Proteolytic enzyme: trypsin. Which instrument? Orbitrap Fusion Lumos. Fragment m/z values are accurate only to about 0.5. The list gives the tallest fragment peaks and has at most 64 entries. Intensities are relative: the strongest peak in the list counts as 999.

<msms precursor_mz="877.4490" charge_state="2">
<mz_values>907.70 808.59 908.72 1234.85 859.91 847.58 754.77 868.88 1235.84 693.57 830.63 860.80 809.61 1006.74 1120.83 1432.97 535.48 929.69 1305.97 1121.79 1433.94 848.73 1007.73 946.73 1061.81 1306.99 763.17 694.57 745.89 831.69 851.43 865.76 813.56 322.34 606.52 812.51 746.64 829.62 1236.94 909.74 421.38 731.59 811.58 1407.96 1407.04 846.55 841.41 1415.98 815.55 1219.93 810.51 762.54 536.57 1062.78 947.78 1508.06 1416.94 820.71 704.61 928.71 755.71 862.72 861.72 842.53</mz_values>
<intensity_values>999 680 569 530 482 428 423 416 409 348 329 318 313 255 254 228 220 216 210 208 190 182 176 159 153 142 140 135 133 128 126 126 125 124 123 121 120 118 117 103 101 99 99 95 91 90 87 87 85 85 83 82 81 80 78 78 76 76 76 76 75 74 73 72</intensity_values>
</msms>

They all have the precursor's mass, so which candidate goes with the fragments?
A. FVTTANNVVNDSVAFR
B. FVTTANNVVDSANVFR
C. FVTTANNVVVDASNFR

B: FVTTANNVVDSANVFR. b and y ions matched in the spectrum: 14 for A, 19 for B and 13 for C.

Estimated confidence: confident
Labelled peaks:
322.34	y2
421.38	y3
535.48	y4
536.57	y4 13C
606.52	y5
693.57	y6
694.57	y6 13C
731.59	b7-NH3
754.77	y14^2+
808.59	y7
809.61	y7 13C
829.62	b8-H2O
830.63	b8-NH3
831.69	b8-NH3 13C
847.58	b8
848.73	b8 13C
868.88	precursor-H2O^2+
907.70	y8
908.72	y8 13C
928.71	b9-H2O
929.69	b9-NH3
946.73	b9
947.78	b9 13C
1006.74	y9
1007.73	y9 13C
1061.81	b10
1062.78	b10 13C
1120.83	y10
1121.79	y10 13C
1219.93	b12
1234.85	y11
1235.84	y11 13C
1305.97	y12
1306.99	y12 13C
1407.04	y13
1407.96	y13 13C
1415.98	b14-NH3
1416.94	b14-NH3 13C
1432.97	b14
1433.94	b14 13C
1508.06	y14